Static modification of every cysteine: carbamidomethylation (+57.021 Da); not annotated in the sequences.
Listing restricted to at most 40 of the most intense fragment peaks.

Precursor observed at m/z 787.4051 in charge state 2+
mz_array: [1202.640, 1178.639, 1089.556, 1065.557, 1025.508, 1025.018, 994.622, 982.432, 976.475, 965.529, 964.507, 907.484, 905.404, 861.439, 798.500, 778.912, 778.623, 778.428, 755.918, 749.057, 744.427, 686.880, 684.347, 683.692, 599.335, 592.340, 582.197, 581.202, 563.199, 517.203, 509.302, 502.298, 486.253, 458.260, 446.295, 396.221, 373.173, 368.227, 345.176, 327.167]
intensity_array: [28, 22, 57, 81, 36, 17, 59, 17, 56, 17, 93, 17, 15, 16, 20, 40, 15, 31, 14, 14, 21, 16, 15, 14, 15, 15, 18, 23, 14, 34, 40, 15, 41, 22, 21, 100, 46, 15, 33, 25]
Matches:
* SNGIILDNWDLSVK	90%
Mods: none; Formula: C70H112N18O23; Share of listed intensity explained: 19%; Cleavages seen: 6 of 13; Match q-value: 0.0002; From protein: Chemotaxis protein MotB (motB, A0A1G5FXW6); Order taken from the database: S1-N2, G3-I4, N8-D10, L11-K14
Peak labels:
446.295  y4
686.880  y12 2+
778.912  p-NH3 2+
861.439  y7
976.475  y8
1089.556  y9
1202.640  y10

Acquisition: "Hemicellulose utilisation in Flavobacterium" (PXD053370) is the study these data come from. The material is from Flavobacterium sp. F52. Conditions of this sample: material: whole cells; medium: minimal A medium with glucose. Peptides were produced with trypsin as the protease. Recorded on Orbitrap Fusion.